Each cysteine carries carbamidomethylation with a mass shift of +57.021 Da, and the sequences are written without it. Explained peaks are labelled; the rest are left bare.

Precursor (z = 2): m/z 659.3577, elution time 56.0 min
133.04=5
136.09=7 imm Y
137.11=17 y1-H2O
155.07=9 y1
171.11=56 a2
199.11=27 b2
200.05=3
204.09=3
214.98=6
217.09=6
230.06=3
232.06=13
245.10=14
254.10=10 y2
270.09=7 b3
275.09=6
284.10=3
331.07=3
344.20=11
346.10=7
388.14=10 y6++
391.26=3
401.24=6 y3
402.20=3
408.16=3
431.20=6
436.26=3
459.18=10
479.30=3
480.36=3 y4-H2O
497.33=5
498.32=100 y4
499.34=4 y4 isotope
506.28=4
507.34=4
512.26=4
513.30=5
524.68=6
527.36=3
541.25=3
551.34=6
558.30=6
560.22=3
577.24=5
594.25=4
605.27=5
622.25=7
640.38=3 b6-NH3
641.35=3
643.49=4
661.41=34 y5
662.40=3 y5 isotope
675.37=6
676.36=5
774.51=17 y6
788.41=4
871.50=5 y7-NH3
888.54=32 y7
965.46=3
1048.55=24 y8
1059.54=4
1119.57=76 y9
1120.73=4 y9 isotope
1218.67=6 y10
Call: VVACNLYPFVK[Label:13C(6)15N(2)] [99%]
Chemical formula: C56[13C]6H96N12[15N]2O15S; Intensity explained: 68%; Bonds covered: 10 of 10; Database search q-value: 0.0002; Source protein: Bifunctional purine biosynthesis protein ATIC (ATIC, P31939); Location: 98-108; Precursor neutral mass: 1316.701 Da; Order taken from the database: none

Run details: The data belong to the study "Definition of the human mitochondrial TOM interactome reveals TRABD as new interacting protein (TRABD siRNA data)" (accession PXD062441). Species: Homo sapiens. Conditions of this sample: strain: HEK293 Flp-In T-REx; material: whole cell lysate; medium: SILAC DMEM high glucose with 10% dialyzed FBS; time: 72 h after siRNA transfection; silac mix: TRABD siRNA versus non-targeting siRNA. The sample was digested using trypsin. Spectra from Orbitrap Ascend, fragmentation method HCD. Low-resolution MS/MS; allow 0.5 m/z on fragment masses.